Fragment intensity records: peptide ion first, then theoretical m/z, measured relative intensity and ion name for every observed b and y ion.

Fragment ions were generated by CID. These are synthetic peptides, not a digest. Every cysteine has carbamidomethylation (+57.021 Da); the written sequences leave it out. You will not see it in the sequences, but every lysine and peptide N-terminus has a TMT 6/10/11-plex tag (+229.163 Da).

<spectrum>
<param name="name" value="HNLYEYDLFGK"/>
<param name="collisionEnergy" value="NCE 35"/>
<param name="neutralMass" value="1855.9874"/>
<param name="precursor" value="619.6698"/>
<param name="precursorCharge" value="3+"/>
<mz_values>290.686 347.228 376.276 379.213 433.297 443.735 486.274 525.266 580.366 582.780 594.356 639.322 693.450 712.856 741.367 757.419 808.477 886.462 1164.552 1277.636</mz_values>
<intensity_values>1 1 10 1 76 9 5 8 56 75 3 100 7 76 21 2 4 6 3 1</intensity_values>
<label>"y3^2" "y4^2" "y1" "b4^2" "y2" "b5^2" "y6^2" "b6^2" "y3" "b7^2" "b3" "b8^2" "y4" "b9^2" "b10^2" "b4" "y5" "b5" "b7" "b8"</label>
</spectrum>

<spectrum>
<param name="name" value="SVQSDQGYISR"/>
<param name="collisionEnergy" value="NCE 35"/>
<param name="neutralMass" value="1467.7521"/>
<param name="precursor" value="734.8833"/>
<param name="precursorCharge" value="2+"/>
<mz_values>262.151 317.202 375.235 416.271 527.252 538.298 544.329 576.786 595.320 631.361 723.378 746.388 838.405 874.447 925.437 931.468 1053.496 1094.532 1152.564 1207.616 1294.648</mz_values>
<intensity_values>2 13 4 13 1 3 18 2 7 10 99 100 5 8 12 13 11 21 12 11 11</intensity_values>
<label>"y2" "b1" "y3" "b2" "y9^2" "y4" "b3" "y10^2" "y5" "b4" "y6" "b5" "y7" "b6" "y8" "b7" "y9" "b8" "y10" "b9" "b10"</label>
</spectrum>

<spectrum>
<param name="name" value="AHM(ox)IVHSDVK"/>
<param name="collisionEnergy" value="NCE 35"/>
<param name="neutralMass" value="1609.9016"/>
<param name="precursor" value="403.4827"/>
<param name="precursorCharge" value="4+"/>
<mz_values>219.637 238.176 293.154 301.207 312.176 339.205 341.187 349.696 376.276 379.529 391.888 412.552 437.574 438.266 457.269 467.760 475.344 511.276 513.811 568.790 587.329 590.371 677.403 797.454</mz_values>
<intensity_values>18 3 13 5 10 10 15 15 72 100 26 5 5 23 13 33 33 3 18 23 18 10 3 5</intensity_values>
<label>"b2^2" "y2^2" "b3^2" "b1" "b6^3" "y4^2" "b7^3" "b4^2" "y1" "b8^3" "y8^3" "b9^3" "y9^3" "b2" "y6^2" "b6^2" "y2" "b7^2" "y7^2" "b8^2" "y8^2" "y3" "y4" "b5"</label>
</spectrum>

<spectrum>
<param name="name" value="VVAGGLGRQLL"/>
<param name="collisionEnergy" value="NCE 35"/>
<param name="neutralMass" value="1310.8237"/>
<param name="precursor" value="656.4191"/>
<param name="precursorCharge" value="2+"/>
<mz_values>245.186 329.239 428.307 470.301 499.344 529.346 534.330 556.366 586.367 590.872 613.387 699.451 726.471 756.473 783.493 813.494 884.531 939.594 983.600 1067.652</mz_values>
<intensity_values>2 57 45 68 32 2 35 13 9 74 23 5 31 10 17 44 70 5 100 1</intensity_values>
<label>"y2" "b1" "b2" "b8^2" "b3" "y4" "b9^2" "b4" "y5" "b10^2" "b5" "y6" "b6" "y7" "b7" "y8" "y9" "b8" "y10" "b9"</label>
</spectrum>

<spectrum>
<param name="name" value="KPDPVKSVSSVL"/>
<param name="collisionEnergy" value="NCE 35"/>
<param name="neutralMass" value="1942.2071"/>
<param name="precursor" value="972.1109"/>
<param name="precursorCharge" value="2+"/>
<mz_values>587.428 676.947 720.463 769.997 799.508 813.513 857.029 896.561 906.564 948.593 995.629 1144.714 1356.794</mz_values>
<intensity_values>34 10 5 16 100 13 29 4 28 6 5 84 30</intensity_values>
<label>"b1" "b6^2" "b7^2" "b8^2" "b3" "b9^2" "b10^2" "b4" "b11^2" "y7" "b5" "y9" "y11"</label>
</spectrum>